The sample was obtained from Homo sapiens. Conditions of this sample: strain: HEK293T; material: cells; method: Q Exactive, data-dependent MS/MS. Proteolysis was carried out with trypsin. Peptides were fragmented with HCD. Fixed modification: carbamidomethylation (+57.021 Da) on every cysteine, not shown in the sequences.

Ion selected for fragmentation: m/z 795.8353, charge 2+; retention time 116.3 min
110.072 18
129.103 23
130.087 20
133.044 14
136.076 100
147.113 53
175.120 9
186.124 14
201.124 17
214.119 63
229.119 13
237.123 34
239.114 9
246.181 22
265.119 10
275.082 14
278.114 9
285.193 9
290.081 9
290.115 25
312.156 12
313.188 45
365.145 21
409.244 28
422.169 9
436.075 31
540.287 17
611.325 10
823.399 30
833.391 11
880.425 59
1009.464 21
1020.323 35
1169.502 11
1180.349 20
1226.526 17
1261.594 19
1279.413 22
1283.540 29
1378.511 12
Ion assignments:
147.11	y1
246.18	y2
409.24	y3
540.29	y4
611.33	y5
823.40	y7
880.43	y8
1009.46	y9
1169.50	y10
1226.53	y11
1283.54	y12
365.15	b3
422.17	b4
129.10	y1-H2O
130.09	y1-NH3
290.12	b2-H2O
275.08	int(GGC)
278.11	int(YGG)
290.08	int(CE)
133.04	immonium C(cam)
136.08	immonium Y
Interpretation: [Carbamyl]-TYGGCEGPDAMYVK
Est. probability: 99%
Molecular formula: C67H99N17O24S2; Intensity explained: 57%; Species: Homo sapiens; Residues the ladder does not order: T1-Y2, P8-D9